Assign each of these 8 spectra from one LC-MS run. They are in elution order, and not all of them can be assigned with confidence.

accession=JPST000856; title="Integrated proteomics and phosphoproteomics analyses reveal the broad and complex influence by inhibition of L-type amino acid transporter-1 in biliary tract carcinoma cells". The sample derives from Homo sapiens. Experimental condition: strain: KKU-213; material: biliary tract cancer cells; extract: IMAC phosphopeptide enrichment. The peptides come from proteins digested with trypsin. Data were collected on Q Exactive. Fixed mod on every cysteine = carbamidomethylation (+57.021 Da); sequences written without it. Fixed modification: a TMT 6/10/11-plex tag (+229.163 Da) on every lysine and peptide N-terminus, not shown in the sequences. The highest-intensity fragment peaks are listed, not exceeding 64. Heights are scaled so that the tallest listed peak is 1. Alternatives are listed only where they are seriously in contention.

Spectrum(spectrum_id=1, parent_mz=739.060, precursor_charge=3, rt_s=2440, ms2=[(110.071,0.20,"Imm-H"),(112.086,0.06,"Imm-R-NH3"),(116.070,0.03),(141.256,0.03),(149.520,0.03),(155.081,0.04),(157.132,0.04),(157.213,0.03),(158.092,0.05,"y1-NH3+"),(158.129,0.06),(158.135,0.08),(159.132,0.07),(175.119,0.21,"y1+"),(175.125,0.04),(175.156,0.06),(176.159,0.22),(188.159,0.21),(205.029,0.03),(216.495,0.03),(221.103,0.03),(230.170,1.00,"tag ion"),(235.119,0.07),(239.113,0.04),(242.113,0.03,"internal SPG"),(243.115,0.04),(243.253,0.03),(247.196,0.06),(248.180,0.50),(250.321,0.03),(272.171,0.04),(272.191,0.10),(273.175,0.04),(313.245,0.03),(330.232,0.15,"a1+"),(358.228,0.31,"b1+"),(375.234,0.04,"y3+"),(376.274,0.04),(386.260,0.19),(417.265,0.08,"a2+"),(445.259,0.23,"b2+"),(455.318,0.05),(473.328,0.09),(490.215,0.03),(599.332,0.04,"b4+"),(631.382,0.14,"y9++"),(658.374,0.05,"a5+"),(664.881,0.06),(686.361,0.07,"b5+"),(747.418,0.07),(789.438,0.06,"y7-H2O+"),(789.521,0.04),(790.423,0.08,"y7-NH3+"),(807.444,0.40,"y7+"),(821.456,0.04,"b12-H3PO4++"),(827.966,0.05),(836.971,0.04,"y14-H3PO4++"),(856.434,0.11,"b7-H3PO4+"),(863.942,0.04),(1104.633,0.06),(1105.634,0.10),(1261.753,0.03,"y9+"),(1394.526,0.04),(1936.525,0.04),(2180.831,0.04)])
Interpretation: QSPGSTS[Phospho]PKPPHTLSR [80%] / QSPGST[Phospho]SPKPPHTLSR [15%]
The doubt is over which residue is modified.

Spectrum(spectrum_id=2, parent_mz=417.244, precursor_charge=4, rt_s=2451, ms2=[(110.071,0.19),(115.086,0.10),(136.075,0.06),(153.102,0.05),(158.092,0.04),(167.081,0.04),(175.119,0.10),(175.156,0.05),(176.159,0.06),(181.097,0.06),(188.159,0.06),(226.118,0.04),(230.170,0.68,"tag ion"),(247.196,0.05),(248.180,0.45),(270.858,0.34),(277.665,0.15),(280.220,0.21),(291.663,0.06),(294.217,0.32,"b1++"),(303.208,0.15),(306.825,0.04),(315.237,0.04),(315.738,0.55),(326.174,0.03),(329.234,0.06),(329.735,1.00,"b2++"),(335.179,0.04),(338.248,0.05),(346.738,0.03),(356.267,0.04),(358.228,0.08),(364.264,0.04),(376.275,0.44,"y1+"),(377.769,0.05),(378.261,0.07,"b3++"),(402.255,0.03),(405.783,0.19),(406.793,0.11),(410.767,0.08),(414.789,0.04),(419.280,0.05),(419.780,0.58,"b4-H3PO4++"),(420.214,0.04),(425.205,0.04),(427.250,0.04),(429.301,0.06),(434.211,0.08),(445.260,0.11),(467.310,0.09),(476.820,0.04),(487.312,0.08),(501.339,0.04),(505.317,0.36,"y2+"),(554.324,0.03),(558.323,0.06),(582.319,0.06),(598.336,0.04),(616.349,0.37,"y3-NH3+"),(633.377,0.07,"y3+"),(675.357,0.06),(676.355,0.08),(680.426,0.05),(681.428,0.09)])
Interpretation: KAPT[Phospho]PQEK [99%]

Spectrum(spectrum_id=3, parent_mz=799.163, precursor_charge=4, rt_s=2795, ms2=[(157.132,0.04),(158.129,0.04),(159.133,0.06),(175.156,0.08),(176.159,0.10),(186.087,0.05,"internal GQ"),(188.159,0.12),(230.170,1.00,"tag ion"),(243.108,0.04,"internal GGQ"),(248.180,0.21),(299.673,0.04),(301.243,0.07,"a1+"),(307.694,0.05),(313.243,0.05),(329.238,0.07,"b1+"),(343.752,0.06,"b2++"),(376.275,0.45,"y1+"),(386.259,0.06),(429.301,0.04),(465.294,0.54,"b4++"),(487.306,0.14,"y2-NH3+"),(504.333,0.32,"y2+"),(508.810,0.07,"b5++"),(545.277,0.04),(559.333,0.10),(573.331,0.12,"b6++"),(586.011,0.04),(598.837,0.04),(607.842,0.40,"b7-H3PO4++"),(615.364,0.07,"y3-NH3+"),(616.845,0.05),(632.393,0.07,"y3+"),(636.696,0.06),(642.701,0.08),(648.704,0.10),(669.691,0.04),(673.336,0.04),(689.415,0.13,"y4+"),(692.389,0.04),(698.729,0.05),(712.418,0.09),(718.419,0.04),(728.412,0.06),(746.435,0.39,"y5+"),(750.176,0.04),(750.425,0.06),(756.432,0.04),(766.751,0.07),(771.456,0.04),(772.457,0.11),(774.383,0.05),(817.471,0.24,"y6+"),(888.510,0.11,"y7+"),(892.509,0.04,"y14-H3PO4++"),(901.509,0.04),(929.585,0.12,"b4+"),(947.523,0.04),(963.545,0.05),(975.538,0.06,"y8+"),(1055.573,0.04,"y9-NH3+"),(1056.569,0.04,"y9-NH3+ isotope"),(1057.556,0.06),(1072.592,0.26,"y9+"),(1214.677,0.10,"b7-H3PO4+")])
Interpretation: VKQDSES[Phospho]PKSTS[Phospho]PSAAGGQQK [60%] / VKQDSES[Phospho]PKS[Phospho]TSPSAAGGQQK [20%] / VKQDSES[Phospho]PKST[Phospho]SPSAAGGQQK [10%]
The doubt is over which residue is modified.

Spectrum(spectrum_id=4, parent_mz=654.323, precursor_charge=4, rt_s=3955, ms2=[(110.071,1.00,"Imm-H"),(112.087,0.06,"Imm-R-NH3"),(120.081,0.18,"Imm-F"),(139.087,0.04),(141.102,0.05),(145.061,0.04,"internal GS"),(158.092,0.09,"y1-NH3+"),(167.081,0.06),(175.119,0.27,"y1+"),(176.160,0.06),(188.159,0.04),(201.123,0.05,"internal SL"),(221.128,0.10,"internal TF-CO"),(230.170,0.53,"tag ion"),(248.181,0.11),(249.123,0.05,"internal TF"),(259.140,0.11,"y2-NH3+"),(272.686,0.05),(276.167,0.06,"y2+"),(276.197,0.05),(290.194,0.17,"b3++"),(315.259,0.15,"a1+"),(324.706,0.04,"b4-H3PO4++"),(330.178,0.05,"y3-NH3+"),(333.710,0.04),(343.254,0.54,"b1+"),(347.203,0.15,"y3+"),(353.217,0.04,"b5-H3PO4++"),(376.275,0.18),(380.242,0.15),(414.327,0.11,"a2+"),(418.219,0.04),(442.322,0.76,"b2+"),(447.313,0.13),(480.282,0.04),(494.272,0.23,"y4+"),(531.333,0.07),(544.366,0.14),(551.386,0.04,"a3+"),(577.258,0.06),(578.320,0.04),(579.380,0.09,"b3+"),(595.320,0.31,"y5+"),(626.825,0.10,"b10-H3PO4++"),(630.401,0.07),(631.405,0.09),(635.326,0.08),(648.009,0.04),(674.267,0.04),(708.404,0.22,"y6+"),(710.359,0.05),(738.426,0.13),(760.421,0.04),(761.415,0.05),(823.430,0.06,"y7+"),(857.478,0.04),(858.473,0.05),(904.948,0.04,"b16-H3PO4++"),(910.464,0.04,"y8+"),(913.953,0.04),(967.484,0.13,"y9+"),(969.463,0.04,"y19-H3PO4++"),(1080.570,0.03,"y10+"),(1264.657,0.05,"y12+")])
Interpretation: LVHS[Phospho]GSGCRSPSLGSDLTFATR [55%] / LVHSGSGCRS[Phospho]PSLGSDLTFATR [40%] / LVHSGS[Phospho]GCRSPSLGSDLTFATR [5%]
The doubt is over which residue is modified.

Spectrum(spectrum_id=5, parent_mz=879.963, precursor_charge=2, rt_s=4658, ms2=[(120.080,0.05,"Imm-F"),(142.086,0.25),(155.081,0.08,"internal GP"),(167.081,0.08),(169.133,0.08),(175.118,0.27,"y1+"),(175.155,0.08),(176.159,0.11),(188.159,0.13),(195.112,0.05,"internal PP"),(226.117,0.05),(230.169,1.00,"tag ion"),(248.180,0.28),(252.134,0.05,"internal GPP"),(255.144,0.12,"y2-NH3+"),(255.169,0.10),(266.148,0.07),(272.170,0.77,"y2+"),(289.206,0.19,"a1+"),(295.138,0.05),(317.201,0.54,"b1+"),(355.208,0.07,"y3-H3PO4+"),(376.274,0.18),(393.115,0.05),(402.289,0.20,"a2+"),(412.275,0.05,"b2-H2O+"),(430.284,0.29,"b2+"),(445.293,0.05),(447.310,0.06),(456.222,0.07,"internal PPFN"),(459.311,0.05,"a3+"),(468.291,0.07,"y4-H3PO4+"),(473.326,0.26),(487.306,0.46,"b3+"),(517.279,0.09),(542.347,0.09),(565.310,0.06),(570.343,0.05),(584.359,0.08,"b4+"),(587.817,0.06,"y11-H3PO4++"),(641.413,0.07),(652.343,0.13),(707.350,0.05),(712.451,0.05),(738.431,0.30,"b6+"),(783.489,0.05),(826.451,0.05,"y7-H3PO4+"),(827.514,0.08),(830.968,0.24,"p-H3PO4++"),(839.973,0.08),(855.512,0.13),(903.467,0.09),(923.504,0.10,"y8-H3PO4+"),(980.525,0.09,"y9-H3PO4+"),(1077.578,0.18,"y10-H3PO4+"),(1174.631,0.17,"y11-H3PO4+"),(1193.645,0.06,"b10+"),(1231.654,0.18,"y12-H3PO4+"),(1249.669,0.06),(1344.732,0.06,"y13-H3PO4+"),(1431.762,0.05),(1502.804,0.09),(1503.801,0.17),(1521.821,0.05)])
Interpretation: SLGPPGPPFNIT[Phospho]PR [99%]

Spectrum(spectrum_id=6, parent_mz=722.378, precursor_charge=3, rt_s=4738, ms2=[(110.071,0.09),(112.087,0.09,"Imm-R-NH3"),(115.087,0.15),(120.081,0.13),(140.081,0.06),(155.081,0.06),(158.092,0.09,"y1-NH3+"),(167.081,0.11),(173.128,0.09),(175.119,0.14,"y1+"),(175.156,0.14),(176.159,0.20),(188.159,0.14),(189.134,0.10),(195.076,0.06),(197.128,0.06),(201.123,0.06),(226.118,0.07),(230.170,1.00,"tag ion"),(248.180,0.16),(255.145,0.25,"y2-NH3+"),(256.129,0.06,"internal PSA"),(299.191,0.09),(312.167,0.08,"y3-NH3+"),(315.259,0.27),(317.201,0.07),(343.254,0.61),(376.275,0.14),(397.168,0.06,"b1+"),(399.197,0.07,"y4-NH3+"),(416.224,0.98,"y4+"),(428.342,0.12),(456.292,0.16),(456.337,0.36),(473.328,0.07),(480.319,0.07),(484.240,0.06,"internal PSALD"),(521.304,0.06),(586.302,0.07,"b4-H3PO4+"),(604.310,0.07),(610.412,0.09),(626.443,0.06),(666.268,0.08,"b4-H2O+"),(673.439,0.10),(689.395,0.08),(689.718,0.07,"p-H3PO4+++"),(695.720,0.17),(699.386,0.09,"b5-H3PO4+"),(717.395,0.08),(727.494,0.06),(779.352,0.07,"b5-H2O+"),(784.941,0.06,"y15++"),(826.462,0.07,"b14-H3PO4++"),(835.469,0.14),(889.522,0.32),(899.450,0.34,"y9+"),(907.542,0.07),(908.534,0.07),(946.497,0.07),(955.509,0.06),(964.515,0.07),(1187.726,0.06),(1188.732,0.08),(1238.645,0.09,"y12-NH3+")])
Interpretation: S[Phospho]AESLLSLRPSALDSGPR [85%] / anything else [15%]

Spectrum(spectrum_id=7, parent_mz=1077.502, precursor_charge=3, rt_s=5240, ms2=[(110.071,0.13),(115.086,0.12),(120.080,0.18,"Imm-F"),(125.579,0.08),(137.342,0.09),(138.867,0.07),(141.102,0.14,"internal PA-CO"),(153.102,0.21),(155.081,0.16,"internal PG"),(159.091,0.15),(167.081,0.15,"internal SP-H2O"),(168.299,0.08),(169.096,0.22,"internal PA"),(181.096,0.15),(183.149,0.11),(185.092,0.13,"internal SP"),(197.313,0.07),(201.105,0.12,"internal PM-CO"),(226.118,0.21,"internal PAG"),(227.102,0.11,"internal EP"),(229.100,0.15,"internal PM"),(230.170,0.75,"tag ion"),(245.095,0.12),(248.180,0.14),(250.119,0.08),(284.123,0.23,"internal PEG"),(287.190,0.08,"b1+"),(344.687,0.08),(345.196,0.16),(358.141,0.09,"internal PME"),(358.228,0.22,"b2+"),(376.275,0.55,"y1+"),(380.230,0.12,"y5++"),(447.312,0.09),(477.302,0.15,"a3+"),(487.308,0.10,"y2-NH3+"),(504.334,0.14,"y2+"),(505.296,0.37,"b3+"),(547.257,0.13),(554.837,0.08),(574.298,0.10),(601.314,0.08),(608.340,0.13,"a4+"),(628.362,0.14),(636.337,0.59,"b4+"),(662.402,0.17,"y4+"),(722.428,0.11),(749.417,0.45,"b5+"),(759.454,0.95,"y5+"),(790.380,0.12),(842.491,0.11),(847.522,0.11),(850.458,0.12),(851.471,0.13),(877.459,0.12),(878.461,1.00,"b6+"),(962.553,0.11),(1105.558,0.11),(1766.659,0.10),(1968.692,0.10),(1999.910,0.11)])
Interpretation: GAFMLEPEGM[Oxidation]SPMEPAGVS[Phospho]PMPGTQK [35%] / GAFMLEPEGM[Oxidation]S[Phospho]PMEPAGVSPMPGTQK [20%] / GAFMLEPEGMS[Phospho]PMEPAGVSPM[Oxidation]PGTQK [20%] / GAFMLEPEGMS[Phospho]PM[Oxidation]EPAGVSPMPGTQK [15%]
The doubt is over which residue is modified.

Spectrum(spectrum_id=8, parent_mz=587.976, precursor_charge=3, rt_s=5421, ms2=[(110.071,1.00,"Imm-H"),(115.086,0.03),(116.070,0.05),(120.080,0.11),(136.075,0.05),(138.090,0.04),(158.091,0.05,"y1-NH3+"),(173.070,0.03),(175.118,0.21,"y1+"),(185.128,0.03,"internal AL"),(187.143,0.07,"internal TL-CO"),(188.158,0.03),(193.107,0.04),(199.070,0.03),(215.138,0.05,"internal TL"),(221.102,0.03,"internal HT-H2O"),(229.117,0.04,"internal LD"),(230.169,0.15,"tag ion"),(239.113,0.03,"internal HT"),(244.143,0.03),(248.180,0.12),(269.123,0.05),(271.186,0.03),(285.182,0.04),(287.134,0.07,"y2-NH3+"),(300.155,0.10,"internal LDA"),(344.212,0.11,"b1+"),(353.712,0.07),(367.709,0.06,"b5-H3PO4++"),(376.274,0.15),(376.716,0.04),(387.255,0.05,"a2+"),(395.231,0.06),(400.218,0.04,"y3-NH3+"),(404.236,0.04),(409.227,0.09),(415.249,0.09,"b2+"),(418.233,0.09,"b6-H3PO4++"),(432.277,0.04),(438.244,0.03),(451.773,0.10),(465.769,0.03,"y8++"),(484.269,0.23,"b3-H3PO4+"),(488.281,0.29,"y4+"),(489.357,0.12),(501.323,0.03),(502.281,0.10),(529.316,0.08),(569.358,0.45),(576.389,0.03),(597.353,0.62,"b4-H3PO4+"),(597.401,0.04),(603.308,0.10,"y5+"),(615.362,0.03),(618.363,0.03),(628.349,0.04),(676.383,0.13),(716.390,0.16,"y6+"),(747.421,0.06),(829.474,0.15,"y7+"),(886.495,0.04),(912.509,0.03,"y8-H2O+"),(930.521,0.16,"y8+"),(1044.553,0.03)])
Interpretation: NAS[Phospho]IHTLLDALER [85%] / NASIHT[Phospho]LLDALER [10%]
The doubt is over which residue is modified.